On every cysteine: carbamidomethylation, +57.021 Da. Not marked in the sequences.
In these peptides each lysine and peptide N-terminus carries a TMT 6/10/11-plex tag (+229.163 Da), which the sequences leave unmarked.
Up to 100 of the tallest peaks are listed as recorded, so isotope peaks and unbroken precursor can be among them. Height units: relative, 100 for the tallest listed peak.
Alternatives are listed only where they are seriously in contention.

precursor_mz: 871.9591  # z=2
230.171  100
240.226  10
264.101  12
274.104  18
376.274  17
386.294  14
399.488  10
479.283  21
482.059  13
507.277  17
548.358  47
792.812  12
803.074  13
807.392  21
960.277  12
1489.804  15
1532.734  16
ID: GGYWNSVSDTAK
Reliability: 0.85
Next best: none
Modifications: only the fixed ones
Theoretical neutral mass: 1741.9041 Da
Precursor error: -0.3 ppm
Cleavages seen: 4 of 11
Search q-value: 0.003
Protein match: Ribosomal protein S6 kinase alpha-3 (RPS6KA3, P51812)
Position in protein: 642-653
Organism: Homo sapiens
Observed mass: 1741.904 Da
Ion assignments:
- cleaved tag, 230.17
- y3, 548.36
- b5, 807.39
- a3, 479.28
- b3, 507.28
- y1, 376.27

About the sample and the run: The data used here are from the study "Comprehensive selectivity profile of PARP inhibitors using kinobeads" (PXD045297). Taxon: Homo sapiens. Protease used: trypsin.